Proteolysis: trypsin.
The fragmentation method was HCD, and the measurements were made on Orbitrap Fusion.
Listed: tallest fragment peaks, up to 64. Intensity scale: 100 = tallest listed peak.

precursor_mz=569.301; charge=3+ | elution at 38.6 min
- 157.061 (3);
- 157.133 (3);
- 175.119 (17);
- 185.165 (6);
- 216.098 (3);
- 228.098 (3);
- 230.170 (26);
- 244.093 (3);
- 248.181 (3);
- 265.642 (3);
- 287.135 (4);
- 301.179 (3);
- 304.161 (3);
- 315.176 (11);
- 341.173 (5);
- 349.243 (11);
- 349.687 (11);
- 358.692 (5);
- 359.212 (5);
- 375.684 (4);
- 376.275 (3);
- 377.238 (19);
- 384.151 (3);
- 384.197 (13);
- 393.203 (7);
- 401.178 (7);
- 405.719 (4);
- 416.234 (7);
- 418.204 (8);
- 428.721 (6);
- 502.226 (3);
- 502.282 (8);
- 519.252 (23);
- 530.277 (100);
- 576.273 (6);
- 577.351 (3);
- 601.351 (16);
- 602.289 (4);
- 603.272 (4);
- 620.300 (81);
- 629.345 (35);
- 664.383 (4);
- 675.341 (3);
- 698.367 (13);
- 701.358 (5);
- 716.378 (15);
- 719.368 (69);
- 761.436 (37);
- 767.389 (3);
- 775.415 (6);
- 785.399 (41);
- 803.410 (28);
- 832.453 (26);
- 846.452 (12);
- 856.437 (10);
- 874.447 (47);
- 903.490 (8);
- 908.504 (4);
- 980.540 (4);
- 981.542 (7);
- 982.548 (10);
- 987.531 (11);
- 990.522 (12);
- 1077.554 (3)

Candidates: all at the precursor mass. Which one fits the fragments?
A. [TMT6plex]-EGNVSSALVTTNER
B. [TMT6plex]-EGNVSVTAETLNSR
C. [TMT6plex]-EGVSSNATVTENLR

The answer is [TMT6plex]-EGNVSSALVTTNER, option A. Matched b and y fragment ions: 18 for A, 10 for B and 7 for C.

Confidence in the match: 0.99
Peak labels: y_1 (175.119), int(TN) (216.098), cleaved tag (230.170), int(NE) (244.093), y_2-NH3 (287.135), y_2 (304.161), b_1 (359.212), y_3-NH3 (401.178), b_2 (416.234), y_3 (418.204), y_4-NH3 (502.226), a_3 (502.282), y_4 (519.252), b_3 (530.277), a_4 (601.351), y_5-H2O (602.289), y_5-NH3 (603.272), y_5 (620.300), b_4 (629.345), b_5-H2O (698.367), y_6-H2O (701.358), b_5 (716.378), y_6 (719.368), a_6 (775.415), b_6-H2O (785.399), b_6 (803.410), y_7 (832.453), a_7 (846.452), b_7-H2O (856.437), b_7 (874.447), y_8 (903.490), b_8 (987.531), y_9 (990.522), y_10 (1077.554)